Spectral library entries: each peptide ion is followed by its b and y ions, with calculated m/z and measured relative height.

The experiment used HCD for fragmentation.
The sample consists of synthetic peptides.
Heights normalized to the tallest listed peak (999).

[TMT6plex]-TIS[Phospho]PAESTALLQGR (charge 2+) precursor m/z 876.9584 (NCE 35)
175.119 739 y1
232.140 130 y2
331.218 759 b1
360.199 100 y3
444.302 310 b2
473.283 80 y4
586.367 80 y5
657.404 100 y6
758.452 80 y7
845.484 360 y8
908.433 40 b6
974.527 80 y9
1045.564 80 y10
1142.616 999 y11
1167.550 40 b9

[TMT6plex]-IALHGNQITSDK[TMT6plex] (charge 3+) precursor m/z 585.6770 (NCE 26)
332.721 75 b4 2+
361.232 64 b5 2+
376.276 204 y1
418.253 215 b6 2+
460.766 21 y6 2+
482.282 999 b7 2+
491.303 129 y2
527.375 107 b3
538.824 795 b8 2+
546.298 32 y8 2+
578.335 398 y3
589.348 204 b9 2+
632.864 21 b10 2+
664.434 140 b4
679.382 859 y4
690.378 75 b11 2+
721.456 32 b5
792.466 204 y5
835.499 32 b6
920.525 43 y6
1091.589 21 y8

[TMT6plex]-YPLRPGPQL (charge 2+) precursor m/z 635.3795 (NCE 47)
132.102 20 y1
260.160 70 y2
357.213 420 y3
380.239 30 b4 2+
393.234 999 b1
414.235 140 y4
457.276 10 b6 2+
490.286 110 b2
505.803 20 b7 2+
511.287 549 y5
603.370 160 b3
667.389 60 y6
780.473 20 y7
877.525 220 y8

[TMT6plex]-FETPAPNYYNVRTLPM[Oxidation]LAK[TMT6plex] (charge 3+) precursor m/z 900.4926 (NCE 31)
376.276 529 y1
377.239 390 b1
402.746 90 y5 2+
447.313 190 y2
506.281 899 b2
560.397 140 y3
587.863 30 y8 2+
607.329 999 b3
637.397 50 y9 2+
694.418 30 y10 2+
707.432 70 y4
775.419 470 b5
804.485 390 y5
841.430 210 b12 2+
857.482 120 y12 2+
872.472 90 b6
948.496 240 b14 2+
963.029 290 y14 2+
986.514 120 b7
998.548 90 y15 2+
1018.617 70 y7
1047.074 799 y16 2+
1097.598 360 y17 2+
1127.082 60 b17 2+
1162.120 310 y18 2+
1162.601 370 b18 2+
1312.641 80 b9
1426.684 70 b10
1525.752 50 b11

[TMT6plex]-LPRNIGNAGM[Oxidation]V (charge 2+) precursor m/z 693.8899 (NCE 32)
118.086 40 y1
265.122 170 y2
322.143 120 y3
343.254 999 b1
393.180 50 y4
412.271 60 b5 2+
440.307 20 b2
440.782 50 b6 2+
497.803 240 b7 2+
507.223 20 y5
522.766 20 y10 2+
533.322 250 b8 2+
561.833 689 b9 2+
564.245 40 y6
596.408 40 b3
635.350 859 b10 2+
677.329 30 y7
710.451 40 b4
823.535 50 b5
880.557 50 b6
994.600 90 b7
1044.526 390 y10
1065.637 100 b8
1122.658 150 b9

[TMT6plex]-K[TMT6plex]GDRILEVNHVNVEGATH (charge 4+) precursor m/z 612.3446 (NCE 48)
156.077 999 y1
257.124 150 y2
294.218 20 b1 2+
305.864 20 b4 3+
328.162 20 y3
380.242 110 b3 2+
381.253 10 b6 3+
385.183 50 y4
424.268 60 b7 3+
457.290 20 b8 3+
458.292 50 b4 2+
495.305 80 b9 3+
514.226 20 y5
514.834 20 b5 2+
540.991 20 b10 3+
571.377 40 b6 2+
587.428 30 b1
635.898 220 b7 2+
685.432 70 b8 2+
742.453 270 b9 2+
759.477 60 b3
810.983 10 b10 2+

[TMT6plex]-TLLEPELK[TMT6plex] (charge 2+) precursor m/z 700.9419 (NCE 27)
331.218 270 b1
376.276 210 y1
444.302 300 b2
489.360 190 y2
557.386 330 b3
618.402 30 y3
686.429 899 b4
715.455 999 y4
783.481 10 b5
844.498 200 y5
912.524 90 b6
957.582 130 y6
1025.608 40 b7
1070.666 70 y7

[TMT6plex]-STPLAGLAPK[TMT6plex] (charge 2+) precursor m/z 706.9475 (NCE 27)
317.202 150 b1
376.276 50 y1
418.250 579 b2
473.328 999 y2
498.326 100 y8 2+
544.366 290 y3
548.850 70 y9 2+
628.387 180 b4
657.450 50 y4
699.424 290 b5
714.471 270 y5
756.445 70 b6
785.508 130 y6
869.529 210 b7
940.567 609 b8
995.645 450 y8
1096.693 80 y9

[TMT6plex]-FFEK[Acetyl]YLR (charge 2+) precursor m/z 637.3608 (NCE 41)
175.119 999 y1
288.203 100 y2
377.239 440 b1
412.231 30 b4 2+
451.266 90 y3
524.307 260 b2
621.372 330 y4
653.350 480 b3
750.414 70 y5
823.455 549 b4
897.483 190 y6
986.518 140 b5

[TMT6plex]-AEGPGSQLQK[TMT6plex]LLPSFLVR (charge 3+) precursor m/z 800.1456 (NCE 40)
175.119 985 y1
274.187 83 y2
301.207 416 b1
387.271 69 y3
430.250 638 b2
487.271 375 b3
534.340 69 y4
584.324 28 b4
621.372 97 y5
641.346 222 b5
651.429 83 y9 2+
715.458 97 y10 2+
718.425 999 y6
727.922 721 b10 2+
772.000 83 y11 2+
784.464 611 b11 2+
831.509 444 y7
836.030 42 y12 2+
841.006 555 b12 2+
856.436 416 b7
879.546 55 y13 2+
908.056 42 y14 2+
933.048 139 b14 2+
944.593 389 y8
956.583 139 y15 2+
969.520 208 b8
985.093 208 y16 2+
1006.583 69 b15 2+
1049.615 139 y17 2+
1063.125 42 b16 2+
1097.579 222 b9
1112.659 180 b17 2+
1301.851 153 y9
1429.909 97 y10
1542.993 42 y11
1815.105 28 y14

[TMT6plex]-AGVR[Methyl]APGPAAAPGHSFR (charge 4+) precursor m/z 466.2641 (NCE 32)
175.119 100 y1
273.643 260 y4 2+
301.207 10 b1
302.154 90 y5 2+
314.211 20 b4 2+
322.187 40 y2
349.729 40 b5 2+
350.680 440 y6 2+
358.229 10 b2
386.198 30 y7 2+
409.219 280 y3
426.766 669 b7 2+
457.297 20 b3
475.293 50 b8 2+
510.811 929 b9 2+
546.330 999 b10 2+
581.848 410 b11 2+
603.300 330 y5
630.375 10 b12 2+
658.885 110 b13 2+
700.353 420 y6
771.390 30 y7
842.427 20 y8

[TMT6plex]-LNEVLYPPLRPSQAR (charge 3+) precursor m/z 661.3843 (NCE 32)
175.119 749 y1
343.254 500 b1
457.297 166 b2
511.299 500 y9 2+
558.299 333 y5
586.340 500 b3
592.830 166 y10 2+
649.372 166 y11 2+
685.408 749 b4
698.907 500 y12 2+
712.927 250 b10 2+
763.428 83 y13 2+
798.492 999 b5
820.449 749 y14 2+
868.998 166 b13 2+
904.517 500 b14 2+
961.556 749 b6
1021.590 83 y9